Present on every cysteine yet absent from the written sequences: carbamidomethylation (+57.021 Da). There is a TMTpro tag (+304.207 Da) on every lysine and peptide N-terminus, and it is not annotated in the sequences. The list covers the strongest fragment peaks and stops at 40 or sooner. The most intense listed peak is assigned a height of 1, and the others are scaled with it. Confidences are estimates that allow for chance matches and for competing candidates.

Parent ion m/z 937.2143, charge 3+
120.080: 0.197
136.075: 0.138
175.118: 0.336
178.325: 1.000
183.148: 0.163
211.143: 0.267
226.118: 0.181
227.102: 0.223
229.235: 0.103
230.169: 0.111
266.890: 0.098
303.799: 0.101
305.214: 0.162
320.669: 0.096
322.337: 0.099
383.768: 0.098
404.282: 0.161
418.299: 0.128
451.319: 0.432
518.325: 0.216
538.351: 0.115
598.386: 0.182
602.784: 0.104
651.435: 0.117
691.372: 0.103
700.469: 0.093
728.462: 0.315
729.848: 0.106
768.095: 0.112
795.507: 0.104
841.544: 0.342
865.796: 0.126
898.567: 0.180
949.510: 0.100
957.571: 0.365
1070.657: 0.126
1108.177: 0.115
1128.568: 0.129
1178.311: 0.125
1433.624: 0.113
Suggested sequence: VNPILGPQMFQPILPYVFK
Confidence: 99%
Modifications: only the fixed ones
Theoretical neutral mass: 2808.6261 Da
Share of listed intensity explained: 39%
Backbone bonds with an ion: 9 of 18
Protein match: Importin-11 (IPO11, Q9UI26)
Measured neutral mass: 2808.621 Da
Residues whose order the peaks leave open: P3-I4, P7-I13, P15-V17
Fragment matches: 120.08 F immonium, 136.08 Y immonium, 305.21 tag ion, 404.28 b1, 451.32 y1, 518.33 b2, 598.39 y2, 700.47 a4, 728.46 b4, 841.54 b5, 898.57 b6, 957.57 y5, 1070.66 y6

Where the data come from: Sample organism: Homo sapiens. Sample details: strain: SK-N-BE(2)C; material: cells; medium: DMEM with 10% fetal bovine serum; mixed conditions: Regorafenib vs DMSO vehicle, DHODH shRNA knockdown vs LacZ control; fraction: fraction 7. The protein sample was treated with trypsin for digestion. The peptide ions were fragmented by HCD; the mass spectrometer was Orbitrap Fusion Lumos.